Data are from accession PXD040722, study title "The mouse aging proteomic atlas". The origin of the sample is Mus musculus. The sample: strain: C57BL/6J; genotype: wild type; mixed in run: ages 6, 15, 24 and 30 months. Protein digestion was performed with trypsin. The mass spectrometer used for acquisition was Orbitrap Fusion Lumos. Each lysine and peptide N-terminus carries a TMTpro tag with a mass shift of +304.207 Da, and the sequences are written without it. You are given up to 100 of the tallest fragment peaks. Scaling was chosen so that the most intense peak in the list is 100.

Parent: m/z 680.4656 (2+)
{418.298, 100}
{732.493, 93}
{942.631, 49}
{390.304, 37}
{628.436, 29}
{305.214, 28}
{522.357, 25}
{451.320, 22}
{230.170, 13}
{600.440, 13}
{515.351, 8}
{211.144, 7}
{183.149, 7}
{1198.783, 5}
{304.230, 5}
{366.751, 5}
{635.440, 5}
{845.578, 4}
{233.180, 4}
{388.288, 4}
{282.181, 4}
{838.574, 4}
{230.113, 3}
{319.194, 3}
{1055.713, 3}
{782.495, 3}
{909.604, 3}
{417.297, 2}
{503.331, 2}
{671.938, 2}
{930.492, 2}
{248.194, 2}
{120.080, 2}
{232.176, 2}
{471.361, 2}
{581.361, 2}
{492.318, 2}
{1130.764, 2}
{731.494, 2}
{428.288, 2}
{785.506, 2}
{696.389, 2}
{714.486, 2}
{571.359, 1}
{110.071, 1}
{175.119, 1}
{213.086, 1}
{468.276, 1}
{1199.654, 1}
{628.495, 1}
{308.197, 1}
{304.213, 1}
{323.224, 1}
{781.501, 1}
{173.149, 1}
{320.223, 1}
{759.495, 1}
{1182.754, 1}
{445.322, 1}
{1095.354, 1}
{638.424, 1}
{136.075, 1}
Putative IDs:
  LPIPLAK: 99%
Mods: only the fixed ones
Formula: C53[13C]14H116N10[15N]4O14
Monoisotopic mass: 1358.9147 Da
Share of listed intensity explained: 83%
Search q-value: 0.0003
Protein: Sodium-dependent phosphate transport protein 2C (Slc34a3, Q80SU6)
Protein positions: 471-477
Species: Mus musculus
Measured neutral mass: 1358.917 Da
Order not shown by the fragments: none
Identified fragments:
183.15: internal PI-CO
211.14: internal PI
282.18: internal PLA
305.21: whole tag
308.20: internal PIP
366.75: y4++
390.30: a1+
418.30: b1+
451.32: y1+
492.32: internal PIPLA
515.35: b2+
522.36: y2+
600.44: a3+
628.44: b3+
635.44: y3+
714.49: y4-H2O+
732.49: y4+
838.57: b5+
845.58: y5+
909.60: b6+
942.63: y6+